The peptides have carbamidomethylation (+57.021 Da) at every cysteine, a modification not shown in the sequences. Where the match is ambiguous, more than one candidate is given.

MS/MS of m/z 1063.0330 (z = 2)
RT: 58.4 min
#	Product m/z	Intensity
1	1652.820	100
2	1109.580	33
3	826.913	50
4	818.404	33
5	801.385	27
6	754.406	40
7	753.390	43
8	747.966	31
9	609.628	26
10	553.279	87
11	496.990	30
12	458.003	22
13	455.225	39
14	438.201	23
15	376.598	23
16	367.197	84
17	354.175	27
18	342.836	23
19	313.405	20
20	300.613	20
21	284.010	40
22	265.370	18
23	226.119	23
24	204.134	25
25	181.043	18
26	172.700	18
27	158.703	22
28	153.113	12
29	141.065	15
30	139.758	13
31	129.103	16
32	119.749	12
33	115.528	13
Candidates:
* GGVTSAPQNGFWAVSLWYGK [90%]
Precursor mass error: +4.0 ppm
Share of listed intensity explained: 52%
Protein's organism: Homo sapiens
Fragment ions:
204.134  y2
367.197  y3
553.279  y4
753.390  y6
1109.580  y9
1652.820  y14
826.913  y14^2
129.103  y1-H2O
818.404  y14-NH3^2
455.225  b6-H2O
226.119  internal PQ

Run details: Sample source (organism): Homo sapiens. Proteolysis was carried out with trypsin. These are HCD spectra.